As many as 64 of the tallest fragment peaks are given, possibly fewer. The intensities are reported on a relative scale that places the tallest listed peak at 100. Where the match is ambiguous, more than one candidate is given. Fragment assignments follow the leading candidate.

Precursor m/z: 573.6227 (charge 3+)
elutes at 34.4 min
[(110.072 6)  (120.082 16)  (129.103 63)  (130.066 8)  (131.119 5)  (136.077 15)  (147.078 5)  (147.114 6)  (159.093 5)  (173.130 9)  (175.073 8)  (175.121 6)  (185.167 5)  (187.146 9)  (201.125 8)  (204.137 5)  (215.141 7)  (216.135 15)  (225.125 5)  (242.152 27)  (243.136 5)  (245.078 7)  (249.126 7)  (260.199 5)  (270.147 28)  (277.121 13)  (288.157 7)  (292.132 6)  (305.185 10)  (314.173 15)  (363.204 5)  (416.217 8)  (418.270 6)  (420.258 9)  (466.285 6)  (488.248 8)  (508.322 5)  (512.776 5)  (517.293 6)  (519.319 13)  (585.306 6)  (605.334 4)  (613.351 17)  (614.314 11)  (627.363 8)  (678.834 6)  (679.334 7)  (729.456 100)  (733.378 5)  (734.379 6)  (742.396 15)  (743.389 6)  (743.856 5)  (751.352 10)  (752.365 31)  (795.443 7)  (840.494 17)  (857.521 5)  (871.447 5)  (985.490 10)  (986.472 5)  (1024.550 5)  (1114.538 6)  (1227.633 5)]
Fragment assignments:
- y1, 147.114
- y3, 466.285
- y4, 613.351
- y5, 742.396
- y6, 871.447
- y7, 985.490
- y8, 1114.538
- y9, 1227.633
- y9²⁺, 614.314
- y10²⁺, 678.834
- y11²⁺, 752.365
- b2, 216.135
- b3, 363.204
- b5, 605.334
- b6, 734.379
- y1-H2O, 129.103
- y3-NH3²⁺, 225.125
- y11-NH3²⁺, 743.856
- immonium F, 120.082
- immonium Y, 136.077
- y10²⁺+i, 679.334
Call: SKFELENEEFYRK, probability 99%
Chemical formula: C78H115N19O25; Monoisotopic mass: 1717.8312 Da; Precursor mass error: +8.8 ppm; Matched intensity: 36%; Organism: Homo sapiens; Order not fixed by the main ion series: S1-K2, Y11-R12

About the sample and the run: The material is from Homo sapiens. The digesting enzyme was trypsin. Fragmentation by HCD.